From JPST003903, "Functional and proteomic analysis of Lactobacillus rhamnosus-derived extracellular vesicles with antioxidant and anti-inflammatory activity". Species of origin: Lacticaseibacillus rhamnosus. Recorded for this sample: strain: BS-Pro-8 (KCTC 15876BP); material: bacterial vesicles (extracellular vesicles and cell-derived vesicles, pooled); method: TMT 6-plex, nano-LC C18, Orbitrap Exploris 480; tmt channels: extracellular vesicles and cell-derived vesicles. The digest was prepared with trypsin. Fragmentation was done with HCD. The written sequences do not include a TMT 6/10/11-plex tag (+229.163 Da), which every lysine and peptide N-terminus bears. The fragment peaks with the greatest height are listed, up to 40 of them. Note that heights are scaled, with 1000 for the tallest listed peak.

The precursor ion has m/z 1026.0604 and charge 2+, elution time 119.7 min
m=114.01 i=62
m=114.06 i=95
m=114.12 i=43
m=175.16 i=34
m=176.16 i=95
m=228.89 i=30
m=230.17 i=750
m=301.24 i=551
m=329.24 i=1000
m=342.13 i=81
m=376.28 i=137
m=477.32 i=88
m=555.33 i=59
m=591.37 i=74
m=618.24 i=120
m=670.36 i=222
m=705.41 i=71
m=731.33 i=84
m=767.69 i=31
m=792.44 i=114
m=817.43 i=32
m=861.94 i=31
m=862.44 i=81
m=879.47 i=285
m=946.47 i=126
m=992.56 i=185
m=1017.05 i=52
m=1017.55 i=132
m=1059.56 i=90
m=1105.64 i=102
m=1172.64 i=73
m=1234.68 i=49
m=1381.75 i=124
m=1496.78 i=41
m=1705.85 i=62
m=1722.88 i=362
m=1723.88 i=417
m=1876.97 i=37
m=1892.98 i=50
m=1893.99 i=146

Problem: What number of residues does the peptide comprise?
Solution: It contains 14 residues.

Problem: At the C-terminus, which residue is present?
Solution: K, lysine.

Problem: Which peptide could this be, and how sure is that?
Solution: VPEDFEIISSNNTK [confident, 99%]

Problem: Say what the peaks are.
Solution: 376.28 is y1; 477.32 is y2; 591.37 is y3; 705.41 is y4; 792.44 is y5; 879.47 is y6; 992.56 is y7; 1105.64 is y8; 1234.68 is y9; 1381.75 is y10; 1496.78 is y11; 1722.88 is y13; 861.94 is y13^2; 329.24 is b1; 555.33 is b3; 670.36 is b4; 817.43 is b5; 946.47 is b6; 1059.56 is b7; 1172.64 is b8; 862.44 is y6-NH3; 1705.85 is y13-NH3; 301.24 is a1; 1017.05 is parent-H2O^2; 1017.55 is parent-NH3^2; 342.13 is internal PED; 618.24 is internal PEDFE; 731.33 is internal PEDFEI; 230.17 is whole tag; 1723.88 is y13 M+1